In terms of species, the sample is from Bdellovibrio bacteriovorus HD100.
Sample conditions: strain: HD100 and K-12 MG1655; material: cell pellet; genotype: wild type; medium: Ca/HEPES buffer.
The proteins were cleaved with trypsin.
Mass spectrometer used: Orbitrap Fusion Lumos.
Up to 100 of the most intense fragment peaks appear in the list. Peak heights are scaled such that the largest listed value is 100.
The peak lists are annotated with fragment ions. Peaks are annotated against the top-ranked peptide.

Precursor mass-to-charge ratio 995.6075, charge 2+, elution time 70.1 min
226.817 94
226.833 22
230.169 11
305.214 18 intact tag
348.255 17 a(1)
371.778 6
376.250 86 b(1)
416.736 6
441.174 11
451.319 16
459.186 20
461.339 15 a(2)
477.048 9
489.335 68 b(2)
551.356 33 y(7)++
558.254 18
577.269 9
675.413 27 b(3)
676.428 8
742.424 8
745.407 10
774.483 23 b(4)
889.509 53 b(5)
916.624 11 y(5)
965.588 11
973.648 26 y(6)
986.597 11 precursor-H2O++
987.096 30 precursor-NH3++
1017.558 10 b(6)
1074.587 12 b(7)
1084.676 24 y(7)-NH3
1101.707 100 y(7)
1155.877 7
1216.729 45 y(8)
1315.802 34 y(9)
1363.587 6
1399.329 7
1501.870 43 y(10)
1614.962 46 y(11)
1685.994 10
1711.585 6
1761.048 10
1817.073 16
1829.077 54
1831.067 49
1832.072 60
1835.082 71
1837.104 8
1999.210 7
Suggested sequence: [TMTpro]-AIWVDQGPVLK[TMTpro]R
Estimated confidence: 99%
Calculated monoisotopic mass: 1989.2021 Da; Share of listed intensity explained: 56%; Bonds covered: 7 of 11; Protein: Large ribosomal subunit protein uL22 (rplV, Q6MJ19); Measured neutral mass: 1989.200 Da; Order not fixed by the main ion series: P8-R12